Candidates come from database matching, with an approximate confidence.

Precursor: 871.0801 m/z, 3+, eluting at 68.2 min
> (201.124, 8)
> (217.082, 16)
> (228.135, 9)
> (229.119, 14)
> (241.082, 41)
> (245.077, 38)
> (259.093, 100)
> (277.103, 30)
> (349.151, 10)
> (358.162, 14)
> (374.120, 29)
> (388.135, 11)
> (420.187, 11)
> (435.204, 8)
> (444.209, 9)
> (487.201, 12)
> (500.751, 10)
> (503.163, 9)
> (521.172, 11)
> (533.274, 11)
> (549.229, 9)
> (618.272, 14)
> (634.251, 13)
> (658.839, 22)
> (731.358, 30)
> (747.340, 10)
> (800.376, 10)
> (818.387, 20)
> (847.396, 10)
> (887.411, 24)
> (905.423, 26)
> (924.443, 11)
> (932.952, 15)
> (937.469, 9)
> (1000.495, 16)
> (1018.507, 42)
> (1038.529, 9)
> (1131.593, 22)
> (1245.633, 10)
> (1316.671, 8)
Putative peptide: ASDKSELSSLLNAEGYQALLDEEE
Confidence in the match: 0.99
PTMs: none
Chemical formula: C110H175N27O46
Theoretical neutral mass: 2610.2185 Da
Precursor error: +0.0 ppm
Matched intensity: 88%
Bonds covered: 13 of 23
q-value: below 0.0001
Measured neutral mass: 2610.218 Da
Order not shown by the fragments: S2-E6, E14-A18, D21-E22
Peak labels:
201.124	int. LS
217.082	int. SE
228.135	int. LN
229.119	int. LD
245.077	int. DE
259.093	y2-H2O
277.103	y2
349.151	int. GYQ
358.162	int. LDE
374.120	int. DEE
388.135	y3-H2O
420.187	int. GYQA
444.209	b9-H2O 2+
487.201	int. LDEE
500.751	b10-H2O 2+
503.163	y4-H2O
521.172	y4
618.272	b6
634.251	y5
658.839	b13 2+
731.358	b7
747.340	y6
800.376	b8-H2O
818.387	b8
847.396	y23 3+
887.411	b9-H2O
905.423	b9
924.443	b18-NH3 2+
932.952	b18 2+
1000.495	b10-H2O
1018.507	b10
1131.593	b11
1245.633	b12
1316.671	b13

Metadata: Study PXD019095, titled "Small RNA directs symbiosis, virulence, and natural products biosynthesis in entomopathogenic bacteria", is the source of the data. The biological material was derived from Photorhabdus laumondii. Peptides were generated by digestion with trypsin. The instrument in this experiment was Q Exactive.